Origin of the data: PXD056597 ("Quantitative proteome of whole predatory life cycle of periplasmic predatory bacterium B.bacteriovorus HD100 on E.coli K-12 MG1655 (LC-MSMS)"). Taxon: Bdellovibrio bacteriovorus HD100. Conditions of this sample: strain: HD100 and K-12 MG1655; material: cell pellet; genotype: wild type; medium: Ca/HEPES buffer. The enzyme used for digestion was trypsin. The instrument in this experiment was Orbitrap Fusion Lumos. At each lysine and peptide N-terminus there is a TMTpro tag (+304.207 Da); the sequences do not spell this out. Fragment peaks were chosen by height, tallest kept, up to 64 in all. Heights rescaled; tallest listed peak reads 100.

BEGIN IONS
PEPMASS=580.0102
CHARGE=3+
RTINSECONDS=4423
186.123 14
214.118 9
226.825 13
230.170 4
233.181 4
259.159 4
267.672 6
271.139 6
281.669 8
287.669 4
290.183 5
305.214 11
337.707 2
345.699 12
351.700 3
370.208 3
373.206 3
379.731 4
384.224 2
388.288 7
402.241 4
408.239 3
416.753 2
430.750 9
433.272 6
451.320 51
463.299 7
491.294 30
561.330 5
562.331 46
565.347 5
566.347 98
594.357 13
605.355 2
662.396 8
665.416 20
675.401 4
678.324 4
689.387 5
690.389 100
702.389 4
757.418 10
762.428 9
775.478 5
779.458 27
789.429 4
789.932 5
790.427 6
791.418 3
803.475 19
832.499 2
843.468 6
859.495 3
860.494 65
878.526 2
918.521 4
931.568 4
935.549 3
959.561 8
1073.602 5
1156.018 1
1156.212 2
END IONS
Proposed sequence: WAQLGVNVDK
Reliability: confident
Modified residues: only the fixed ones
Chemical formula: C67[13C]14H130N16[15N]4O21
Precursor mass error: +1.0 ppm
Matched intensity: 76%
Backbone bonds with an ion: 9 of 9
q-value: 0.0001
Protein match: DNA topoisomerase 1 (topA, Q6MP96)
Protein positions: 61-70
Organism: Bdellovibrio bacteriovorus
Stretches of unproven order: none
Annotated peaks:
mz,ion
186.123,internal VN-CO
214.118,internal VN
271.139,internal GVN
305.214,cleaved tag
370.208,internal AQLG
384.224,internal LGVN
451.320,y1
463.299,a1
491.294,b1
562.331,b2
566.347,y2
662.396,a3
665.416,y3
690.389,b3
762.428,y4-NH3
775.478,a4
779.458,y4
803.475,b4
832.499,a5
843.468,b5-NH3
860.494,b5
878.526,y5
918.521,y6-NH3
931.568,a6
935.549,y6
959.561,b6
1073.602,b7